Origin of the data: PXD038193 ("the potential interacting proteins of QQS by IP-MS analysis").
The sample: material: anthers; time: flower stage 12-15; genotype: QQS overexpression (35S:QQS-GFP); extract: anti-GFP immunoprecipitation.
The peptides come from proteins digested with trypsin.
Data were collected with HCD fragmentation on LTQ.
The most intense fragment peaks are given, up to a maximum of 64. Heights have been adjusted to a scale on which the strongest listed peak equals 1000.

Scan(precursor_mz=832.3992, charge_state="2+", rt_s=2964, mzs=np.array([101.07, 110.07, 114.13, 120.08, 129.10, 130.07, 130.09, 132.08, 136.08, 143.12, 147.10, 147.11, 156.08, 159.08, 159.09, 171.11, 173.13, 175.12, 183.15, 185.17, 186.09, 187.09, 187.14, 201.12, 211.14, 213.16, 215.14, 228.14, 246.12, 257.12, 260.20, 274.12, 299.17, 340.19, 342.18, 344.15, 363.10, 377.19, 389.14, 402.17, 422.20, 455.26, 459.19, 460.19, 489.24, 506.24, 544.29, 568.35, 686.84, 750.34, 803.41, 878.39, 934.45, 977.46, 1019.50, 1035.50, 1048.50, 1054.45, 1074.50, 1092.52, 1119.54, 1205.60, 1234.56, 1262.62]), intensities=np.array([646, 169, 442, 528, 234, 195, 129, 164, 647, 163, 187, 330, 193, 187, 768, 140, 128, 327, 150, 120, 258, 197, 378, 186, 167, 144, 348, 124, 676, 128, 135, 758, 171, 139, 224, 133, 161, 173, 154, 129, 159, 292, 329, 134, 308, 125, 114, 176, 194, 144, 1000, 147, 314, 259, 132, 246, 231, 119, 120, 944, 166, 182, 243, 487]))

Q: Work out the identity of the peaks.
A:
803.41 → y(7)
1092.52 → y(10)
159.09 → immonium W
274.12 → b(2)
246.12 → a(2)
101.07 → immonium Q
1262.62 → y(12)
459.19 → b(4)
175.12 → y(1)
934.45 → y(8)
1035.50 → y(9)
686.84 → y(13)-H2O^2+
1205.60 → y(11)
377.19 → y(3)
299.17 → int. QGL
402.17 → b(3)
506.24 → y(4)
228.14 → int. GLG
1074.50 → y(10)-H2O

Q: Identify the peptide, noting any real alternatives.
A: SWQGLGTMPSIEAMR
Conf.: 0.99

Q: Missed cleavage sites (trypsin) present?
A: No missed sites.

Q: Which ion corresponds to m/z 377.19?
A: The peak at m/z 377.19 comes from y(3), that is, the last 3 residues (AMR), charge 1+.